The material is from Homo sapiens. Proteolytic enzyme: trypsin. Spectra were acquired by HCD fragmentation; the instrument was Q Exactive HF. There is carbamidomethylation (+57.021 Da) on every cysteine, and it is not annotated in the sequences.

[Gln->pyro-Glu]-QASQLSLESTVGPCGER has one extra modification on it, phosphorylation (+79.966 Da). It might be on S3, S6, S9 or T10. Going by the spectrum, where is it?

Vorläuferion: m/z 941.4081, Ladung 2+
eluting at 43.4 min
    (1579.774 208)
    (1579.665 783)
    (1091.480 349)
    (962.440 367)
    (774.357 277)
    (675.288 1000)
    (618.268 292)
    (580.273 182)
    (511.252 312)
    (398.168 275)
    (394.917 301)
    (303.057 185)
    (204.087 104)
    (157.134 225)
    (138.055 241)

The site of modification is S6; the peptide is [Gln->pyro-Glu]-QASQLS[Phospho]LESTVGPCGER. With the modification on S6 there is a fit to b4 at 398.168 and b5 at 511.252; with it on S3 there is not. What is seen for y9 at 962.440 and y10 at 1091.480 fits S6 and does not fit S9. y9 at 962.440 and y10 at 1091.480 can be matched with the modification on S6, but not with it on T10.

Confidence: very high
Peak labels:
m/z 675.29: y6
m/z 962.44: y9
m/z 1091.48: y10
m/z 511.25: b5
m/z 618.27: y5
m/z 774.36: y7
m/z 398.17: b4
m/z 580.27: b6-98